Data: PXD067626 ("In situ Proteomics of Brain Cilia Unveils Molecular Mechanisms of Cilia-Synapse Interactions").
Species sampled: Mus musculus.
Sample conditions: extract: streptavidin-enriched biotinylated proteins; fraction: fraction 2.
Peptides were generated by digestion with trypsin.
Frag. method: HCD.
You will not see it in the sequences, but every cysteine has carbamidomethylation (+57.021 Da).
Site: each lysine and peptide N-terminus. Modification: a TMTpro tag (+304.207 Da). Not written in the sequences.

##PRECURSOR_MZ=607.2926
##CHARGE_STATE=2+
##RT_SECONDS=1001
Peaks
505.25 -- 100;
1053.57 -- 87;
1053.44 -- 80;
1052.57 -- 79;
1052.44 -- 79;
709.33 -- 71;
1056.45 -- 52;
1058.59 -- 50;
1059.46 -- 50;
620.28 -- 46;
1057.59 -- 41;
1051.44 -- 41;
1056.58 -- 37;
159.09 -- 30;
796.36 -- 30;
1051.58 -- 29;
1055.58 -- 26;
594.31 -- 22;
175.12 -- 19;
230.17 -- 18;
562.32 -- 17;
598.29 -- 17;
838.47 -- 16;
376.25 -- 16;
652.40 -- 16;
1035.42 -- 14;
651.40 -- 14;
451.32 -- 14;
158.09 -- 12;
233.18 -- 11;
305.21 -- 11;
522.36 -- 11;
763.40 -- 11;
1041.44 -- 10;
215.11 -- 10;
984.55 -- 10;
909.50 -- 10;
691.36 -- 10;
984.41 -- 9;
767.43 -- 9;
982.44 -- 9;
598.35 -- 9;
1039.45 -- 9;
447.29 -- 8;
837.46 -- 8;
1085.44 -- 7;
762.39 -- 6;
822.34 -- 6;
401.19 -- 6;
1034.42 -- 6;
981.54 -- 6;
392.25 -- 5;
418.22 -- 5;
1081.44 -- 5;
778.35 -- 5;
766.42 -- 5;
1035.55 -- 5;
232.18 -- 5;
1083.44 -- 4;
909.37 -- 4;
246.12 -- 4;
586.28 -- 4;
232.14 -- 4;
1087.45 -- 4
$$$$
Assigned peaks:
y1+: 175.12
y2+: 232.14
y3+: 418.22
y4+: 505.25
y5+: 620.28
y7+: 822.34
b1+: 392.25
b3+: 594.31
b4+: 709.33
b5+: 796.36
b6+: 982.44
y1-NH3+: 158.09
y2-NH3+: 215.11
y3-NH3+: 401.19
b5-H2O+: 778.35
precursor-H2O++: 598.29
imm(W): 159.09
whole tag: 305.21
Ranked matches:
  SSDDSWGR (99%)
Mods: only the fixed ones | Precursor mass error: +0.9 ppm | Explained intensity: 30% | Backbone bonds with an ion: 6 of 7 | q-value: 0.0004 | From protein: Rab11 family-interacting protein 5 (Rab11fip5, Q8R361) | Precursor neutral mass: 1212.571 Da